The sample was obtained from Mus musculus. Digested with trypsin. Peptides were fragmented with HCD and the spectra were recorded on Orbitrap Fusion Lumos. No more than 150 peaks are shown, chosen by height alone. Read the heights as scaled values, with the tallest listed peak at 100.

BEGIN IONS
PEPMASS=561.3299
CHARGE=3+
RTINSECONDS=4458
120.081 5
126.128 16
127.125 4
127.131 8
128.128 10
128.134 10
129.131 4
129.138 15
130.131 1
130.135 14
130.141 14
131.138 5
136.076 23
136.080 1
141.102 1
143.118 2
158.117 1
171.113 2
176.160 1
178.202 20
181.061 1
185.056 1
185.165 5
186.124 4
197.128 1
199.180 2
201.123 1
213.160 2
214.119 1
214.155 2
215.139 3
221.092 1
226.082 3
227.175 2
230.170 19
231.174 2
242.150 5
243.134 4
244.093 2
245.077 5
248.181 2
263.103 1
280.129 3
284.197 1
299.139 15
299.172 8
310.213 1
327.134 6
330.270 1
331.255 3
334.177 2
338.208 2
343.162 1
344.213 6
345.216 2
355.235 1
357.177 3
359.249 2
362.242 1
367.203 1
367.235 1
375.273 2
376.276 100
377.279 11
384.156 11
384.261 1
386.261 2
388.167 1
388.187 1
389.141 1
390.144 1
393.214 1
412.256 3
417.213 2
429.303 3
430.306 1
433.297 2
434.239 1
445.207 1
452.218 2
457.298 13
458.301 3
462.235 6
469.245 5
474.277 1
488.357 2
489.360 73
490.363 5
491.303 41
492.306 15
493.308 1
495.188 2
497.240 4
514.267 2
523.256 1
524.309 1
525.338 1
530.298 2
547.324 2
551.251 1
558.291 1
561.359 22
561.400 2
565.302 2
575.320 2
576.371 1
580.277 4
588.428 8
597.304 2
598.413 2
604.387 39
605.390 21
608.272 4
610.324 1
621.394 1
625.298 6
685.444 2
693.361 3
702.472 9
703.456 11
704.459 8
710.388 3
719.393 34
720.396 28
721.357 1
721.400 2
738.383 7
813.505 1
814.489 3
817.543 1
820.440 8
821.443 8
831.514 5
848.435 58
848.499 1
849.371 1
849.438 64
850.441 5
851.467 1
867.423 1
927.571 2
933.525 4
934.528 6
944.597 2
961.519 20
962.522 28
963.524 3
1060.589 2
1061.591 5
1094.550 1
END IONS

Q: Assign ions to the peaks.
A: 376.276 = y1 +K[+229.1629]; 489.360 = y2 +I; 588.428 = y3 +V; 702.472 = y4 +N; 831.514 = y5 +E; 944.597 = y6 +L; 327.134 = b2 +YY; 384.156 = b3 +G; 497.240 = b4 +L; 625.298 = b5 +Q; 738.383 = b6 +I; 851.467 = b7 +L; 1094.550 = b9 +EN; 359.249 = y1-NH3; 685.444 = y4-NH3; 813.505 = y5-H2O; 814.489 = y5-NH3; 927.571 = y6-NH3; 608.272 = b5-NH3; 721.357 = b6-NH3; 299.139 = a2; 469.245 = a4; 597.304 = a5; 710.388 = a6; 299.172 = GLQ internal; 334.177 = YGL internal; 343.162 = ENV internal; 355.235 = LQI internal; 357.177 = LEN internal; 412.256 = GLQI internal; 462.235 = YGLQ internal; 136.076 = immonium Y; 230.170 = intact tag; 126.128 = reporter ion; 127.125 = reporter ion; 127.131 = reporter ion; 128.128 = reporter ion; 128.134 = reporter ion; 129.131 = reporter ion; 129.138 = reporter ion; 130.131 = reporter ion; 130.135 = reporter ion; 130.141 = reporter ion; 131.138 = reporter ion; 231.174 = intact tag iso1; 377.279 = y1 iso1; 490.363 = y2 iso1

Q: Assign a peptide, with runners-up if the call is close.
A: {"YYGLQILENVIK[+229.1629]": 0.99}

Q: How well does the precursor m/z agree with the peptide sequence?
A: We calculate m/z 561.3291, so the error is +1.5 ppm.

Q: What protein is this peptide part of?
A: Exportin-1 (Xpo1, Q6P5F9), residues 77 to 88.

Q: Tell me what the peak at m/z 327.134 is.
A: m/z 327.134 is due to b2, that is, the first 2 residues (YY), charge 1+.